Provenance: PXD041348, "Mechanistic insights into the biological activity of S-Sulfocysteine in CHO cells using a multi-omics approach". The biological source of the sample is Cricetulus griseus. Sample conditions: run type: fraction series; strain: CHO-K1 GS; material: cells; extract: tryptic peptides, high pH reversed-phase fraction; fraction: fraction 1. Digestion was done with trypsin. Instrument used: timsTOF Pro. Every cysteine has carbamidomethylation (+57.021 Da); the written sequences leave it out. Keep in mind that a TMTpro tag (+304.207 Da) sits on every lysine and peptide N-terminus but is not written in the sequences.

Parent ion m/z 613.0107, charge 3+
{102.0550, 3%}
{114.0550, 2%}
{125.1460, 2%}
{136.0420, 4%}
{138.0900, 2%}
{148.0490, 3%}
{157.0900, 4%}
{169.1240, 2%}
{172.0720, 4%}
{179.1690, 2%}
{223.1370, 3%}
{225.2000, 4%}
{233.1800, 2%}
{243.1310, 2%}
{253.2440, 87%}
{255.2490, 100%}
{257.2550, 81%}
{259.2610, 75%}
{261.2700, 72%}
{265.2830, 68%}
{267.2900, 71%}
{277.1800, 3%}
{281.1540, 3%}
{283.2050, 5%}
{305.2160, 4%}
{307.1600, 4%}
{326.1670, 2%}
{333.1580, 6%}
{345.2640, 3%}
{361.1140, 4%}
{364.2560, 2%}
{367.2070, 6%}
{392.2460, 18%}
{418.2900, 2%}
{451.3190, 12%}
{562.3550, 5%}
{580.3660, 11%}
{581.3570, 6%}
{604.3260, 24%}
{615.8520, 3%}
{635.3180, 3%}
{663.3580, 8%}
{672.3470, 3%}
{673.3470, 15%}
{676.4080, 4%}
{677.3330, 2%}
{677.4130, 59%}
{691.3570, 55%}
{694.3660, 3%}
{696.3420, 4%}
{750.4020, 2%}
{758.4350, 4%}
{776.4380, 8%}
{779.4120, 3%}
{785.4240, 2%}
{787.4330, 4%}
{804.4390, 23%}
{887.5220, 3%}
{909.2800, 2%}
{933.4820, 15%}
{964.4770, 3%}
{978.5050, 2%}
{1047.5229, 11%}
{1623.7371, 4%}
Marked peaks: 451.3190 y1 | 580.3660 y2 | 677.4130 y3 | 933.4820 b5 | 562.3550 y2-H2O | 887.5220 y5-NH3 | 102.0550 imm. E | 305.2160 cleaved tag
Matches:
1. CLEEPARPEK | 85%
2. something else | 15%
Modifications: only the fixed ones; Theoretical neutral mass: 1836.0061 Da; Error: +2.3 ppm; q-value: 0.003; Protein: Melanoregulin (Mreg, A0A8C2MJ97); Position in protein: 18-27; Species: Cricetulus griseus; Residues the ladder does not order: C1-P5, A6-R7